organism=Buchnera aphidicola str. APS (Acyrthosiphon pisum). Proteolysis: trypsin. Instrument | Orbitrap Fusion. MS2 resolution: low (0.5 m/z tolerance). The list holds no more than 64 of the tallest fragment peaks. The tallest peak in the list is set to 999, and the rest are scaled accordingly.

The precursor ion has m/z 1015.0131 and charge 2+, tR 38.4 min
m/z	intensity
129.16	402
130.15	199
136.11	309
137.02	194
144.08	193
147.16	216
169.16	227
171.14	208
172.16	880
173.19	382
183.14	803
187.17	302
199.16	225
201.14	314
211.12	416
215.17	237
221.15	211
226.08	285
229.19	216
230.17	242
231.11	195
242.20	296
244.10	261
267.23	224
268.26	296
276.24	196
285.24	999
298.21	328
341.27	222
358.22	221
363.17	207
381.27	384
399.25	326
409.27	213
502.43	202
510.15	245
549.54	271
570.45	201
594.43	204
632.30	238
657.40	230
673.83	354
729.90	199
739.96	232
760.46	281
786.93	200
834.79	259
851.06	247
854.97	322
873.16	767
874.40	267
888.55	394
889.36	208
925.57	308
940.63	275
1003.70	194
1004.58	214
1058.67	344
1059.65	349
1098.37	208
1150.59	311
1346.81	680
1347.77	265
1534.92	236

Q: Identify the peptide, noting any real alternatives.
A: NGIPISTPVFDGAQENEIK [99%]

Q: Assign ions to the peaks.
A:
147.16  y1
632.30  y5
760.46  y6
888.55  y8
502.43  y9 2+
1150.59  y10
1346.81  y12
673.83  y12 2+
1534.92  y14
873.16  y16 2+
172.16  b2
285.24  b3
129.16  y1-H2O
242.20  y2-H2O
267.23  b3-H2O
268.26  b3-NH3
144.08  a2
889.36  y8 M+1
1347.77  y12 M+1

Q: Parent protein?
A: DNA-directed RNA polymerase subunit beta (rpoB, P57146), residues 1178 to 1196.